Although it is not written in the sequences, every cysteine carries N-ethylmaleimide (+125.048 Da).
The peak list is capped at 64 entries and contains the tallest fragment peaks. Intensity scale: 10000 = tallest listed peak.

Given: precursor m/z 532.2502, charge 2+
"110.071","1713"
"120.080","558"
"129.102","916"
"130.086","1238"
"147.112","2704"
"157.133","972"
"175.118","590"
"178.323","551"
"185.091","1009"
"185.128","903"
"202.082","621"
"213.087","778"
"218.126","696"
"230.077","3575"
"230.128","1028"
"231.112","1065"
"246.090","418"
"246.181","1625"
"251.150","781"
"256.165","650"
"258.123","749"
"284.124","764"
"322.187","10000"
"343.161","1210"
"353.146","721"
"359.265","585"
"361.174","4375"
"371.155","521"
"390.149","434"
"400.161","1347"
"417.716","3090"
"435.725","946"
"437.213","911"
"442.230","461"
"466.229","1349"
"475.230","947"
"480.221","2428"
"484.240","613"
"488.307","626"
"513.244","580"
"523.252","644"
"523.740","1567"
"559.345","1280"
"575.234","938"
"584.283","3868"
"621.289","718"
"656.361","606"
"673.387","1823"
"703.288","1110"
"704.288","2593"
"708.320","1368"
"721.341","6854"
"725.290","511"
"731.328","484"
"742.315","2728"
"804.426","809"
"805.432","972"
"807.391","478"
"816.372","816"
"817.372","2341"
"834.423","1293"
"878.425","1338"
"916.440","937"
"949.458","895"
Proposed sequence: NDIHFDFR
Probability: 99%
Competing matches: -
Chemical formula: C48H66N14O14 | Monoisotopic mass: 1062.4883 Da | Mass error: -2.3 ppm | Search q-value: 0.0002 | Measured neutral mass: 1062.486 Da | Residues whose order the peaks leave open: none
Interpreted peaks: 110.071 [imm. H], 120.080 [imm. F], 175.118 [y1], 202.082 [a2], 230.077 [b2], 251.150 [IH internal], 322.187 [y2], 343.161 [b3], 361.174 [y5++], 400.161 [HFD internal], 417.716 [y6++], 437.213 [y3], 466.229 [y7-H2O++], 475.230 [y7++], 480.221 [b4], 513.244 [DIHF internal], 523.740 [precursor-NH3++], 584.283 [y4], 721.341 [y5], 725.290 [b6-NH3], 742.315 [b6], 834.423 [y6], 949.458 [y7]

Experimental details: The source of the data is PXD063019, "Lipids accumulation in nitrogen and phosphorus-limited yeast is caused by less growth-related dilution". Organisms in this study: Yarrowia lipolytica and Rhodotorula toruloides. Protein digestion was performed with trypsin. Ion dissociation was performed by HCD.